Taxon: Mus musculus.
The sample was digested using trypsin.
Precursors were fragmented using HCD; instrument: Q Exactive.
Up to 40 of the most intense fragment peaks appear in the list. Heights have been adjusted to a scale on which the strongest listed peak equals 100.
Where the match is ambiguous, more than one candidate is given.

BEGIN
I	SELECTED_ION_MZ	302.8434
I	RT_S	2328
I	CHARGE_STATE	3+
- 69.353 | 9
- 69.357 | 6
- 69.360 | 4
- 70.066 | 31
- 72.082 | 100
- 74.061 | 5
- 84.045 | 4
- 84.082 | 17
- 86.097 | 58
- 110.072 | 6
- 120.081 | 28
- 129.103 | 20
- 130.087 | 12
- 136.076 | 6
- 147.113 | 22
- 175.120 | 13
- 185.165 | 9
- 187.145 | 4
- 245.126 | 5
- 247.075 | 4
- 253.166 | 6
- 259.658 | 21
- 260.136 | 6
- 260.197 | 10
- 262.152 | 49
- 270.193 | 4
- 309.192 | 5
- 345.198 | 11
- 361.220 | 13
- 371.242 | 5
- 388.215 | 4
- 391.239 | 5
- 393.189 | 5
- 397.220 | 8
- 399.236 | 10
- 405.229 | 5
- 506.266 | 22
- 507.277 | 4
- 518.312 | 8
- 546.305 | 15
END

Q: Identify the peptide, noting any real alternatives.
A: LREFVSR, secure

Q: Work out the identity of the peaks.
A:
mz,ion
72.08,immonium V
84.05,immonium E-H2O
86.10,immonium L/I
120.08,immonium F
175.12,y1
245.13,y2-NH3
253.17,b2-NH3
262.15,y2
270.19,b2
361.22,y3
371.24,a3
388.22,y6-H2O^2+
397.22,y6^2+
399.24,b3
518.31,a4
546.31,b4

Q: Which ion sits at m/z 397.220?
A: m/z: 397.220 | Ion: y6^2+ | Description: the last 6 residues (REFVSR), charge 2+

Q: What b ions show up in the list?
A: b2, b3 and b4.

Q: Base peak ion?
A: m/z 72.082 is identified as immonium V, representing the immonium ion of valine.

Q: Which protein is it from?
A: Protein C3orf33 homolog (Q8BN57), residues 281 to 287.